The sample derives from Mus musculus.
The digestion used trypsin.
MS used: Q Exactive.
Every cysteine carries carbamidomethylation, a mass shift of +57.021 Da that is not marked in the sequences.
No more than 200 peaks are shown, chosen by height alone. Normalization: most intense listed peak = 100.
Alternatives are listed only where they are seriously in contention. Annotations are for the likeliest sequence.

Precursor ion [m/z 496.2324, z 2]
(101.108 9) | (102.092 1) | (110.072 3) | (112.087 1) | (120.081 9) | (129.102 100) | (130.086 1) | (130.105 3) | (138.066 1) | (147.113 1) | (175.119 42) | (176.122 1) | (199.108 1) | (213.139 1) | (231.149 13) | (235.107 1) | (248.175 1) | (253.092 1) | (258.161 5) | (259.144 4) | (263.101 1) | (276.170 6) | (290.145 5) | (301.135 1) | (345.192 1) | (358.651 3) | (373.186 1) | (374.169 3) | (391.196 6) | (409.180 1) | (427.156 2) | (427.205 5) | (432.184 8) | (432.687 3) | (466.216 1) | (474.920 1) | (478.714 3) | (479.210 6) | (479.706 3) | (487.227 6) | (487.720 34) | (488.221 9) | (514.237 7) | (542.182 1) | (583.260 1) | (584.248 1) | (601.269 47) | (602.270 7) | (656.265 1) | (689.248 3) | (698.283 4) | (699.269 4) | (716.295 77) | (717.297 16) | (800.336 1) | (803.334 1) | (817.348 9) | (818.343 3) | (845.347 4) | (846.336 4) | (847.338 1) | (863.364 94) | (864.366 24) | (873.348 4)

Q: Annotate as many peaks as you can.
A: y1 (175.12); y2 (290.15); y3 (427.21); y4 (514.24); y5 (601.27); y5++ (301.14); y6 (716.30); y6++ (358.65); y7 (863.36); y7++ (432.18); b2 (276.17); b3 (391.20); b7 (817.35); b7++ (409.18); y5-H2O (583.26); y5-NH3 (584.25); y6-H2O (698.28); y6-NH3 (699.27); y7-H2O (845.35); y7-NH3 (846.34); b2-H2O (258.16); b2-NH3 (259.14); b3-H2O (373.19); b3-NH3 (374.17); a1 (101.11); a2 (248.18); p-H2O++ (487.23); p-NH3++ (487.72); internal FD-CO (235.11); internal HD (253.09); internal FD (263.10); internal DSSH (427.16); imm H (110.07); imm R-NH3 (112.09); imm F (120.08); y1 isotope (176.12); y7++ isotope (432.69); p-NH3++ isotope (488.22); y5 isotope (602.27); y6 isotope (717.30); y7-NH3 isotope (847.34); y7 isotope (864.37)

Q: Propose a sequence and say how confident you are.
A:
* KFDSSHDR, firm, 99%

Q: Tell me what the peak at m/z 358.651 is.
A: The ion at m/z 358.651 is y6++, corresponding to the last 6 residues (DSSHDR), charge 2+.

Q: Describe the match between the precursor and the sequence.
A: With a calculated m/z of 496.2332, the error comes to -1.7 ppm.

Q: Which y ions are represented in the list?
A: y1, y2, y3, y4, y5, y6 and y7.

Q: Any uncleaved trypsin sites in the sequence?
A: Cleavage was missed after K1, for a total of 1.